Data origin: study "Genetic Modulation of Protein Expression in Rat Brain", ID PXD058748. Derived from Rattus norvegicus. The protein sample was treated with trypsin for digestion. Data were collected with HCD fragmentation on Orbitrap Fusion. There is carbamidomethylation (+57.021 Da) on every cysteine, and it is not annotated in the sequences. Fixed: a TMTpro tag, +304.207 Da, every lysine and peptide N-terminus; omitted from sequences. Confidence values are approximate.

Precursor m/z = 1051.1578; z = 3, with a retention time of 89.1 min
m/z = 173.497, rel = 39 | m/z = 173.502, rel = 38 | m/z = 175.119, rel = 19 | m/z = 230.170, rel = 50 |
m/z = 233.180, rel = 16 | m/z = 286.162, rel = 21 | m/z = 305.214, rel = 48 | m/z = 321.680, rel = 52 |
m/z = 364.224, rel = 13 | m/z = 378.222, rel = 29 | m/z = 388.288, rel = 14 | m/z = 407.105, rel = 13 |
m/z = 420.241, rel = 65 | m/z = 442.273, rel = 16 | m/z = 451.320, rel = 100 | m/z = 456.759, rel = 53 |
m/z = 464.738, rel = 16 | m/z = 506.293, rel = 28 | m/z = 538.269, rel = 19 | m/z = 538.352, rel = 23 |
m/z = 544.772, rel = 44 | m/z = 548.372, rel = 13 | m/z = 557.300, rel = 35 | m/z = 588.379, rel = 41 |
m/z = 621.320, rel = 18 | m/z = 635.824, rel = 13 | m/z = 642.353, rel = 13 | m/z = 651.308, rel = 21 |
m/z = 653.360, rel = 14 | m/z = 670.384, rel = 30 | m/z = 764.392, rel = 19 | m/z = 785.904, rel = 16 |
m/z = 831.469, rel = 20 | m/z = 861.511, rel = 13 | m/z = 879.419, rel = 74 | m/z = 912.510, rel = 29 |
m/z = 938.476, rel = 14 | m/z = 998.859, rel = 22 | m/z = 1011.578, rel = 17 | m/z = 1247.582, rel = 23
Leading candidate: DCAIDPTCVLCMDCFQSSVHK
P(correct): 90%
Modified residues: only the fixed ones
Bonds covered: 7 of 20
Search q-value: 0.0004
Taxon: Rattus norvegicus
Neutral mass: 3150.452 Da
Explained peaks:
- 305.214: tag ion
- 407.105: int. CMD
- 420.241: b(1)
- 451.320: y(1)
- 588.379: y(2)
- 651.308: b(3)
- 764.392: b(4)
- 861.511: y(5)
- 879.419: b(5)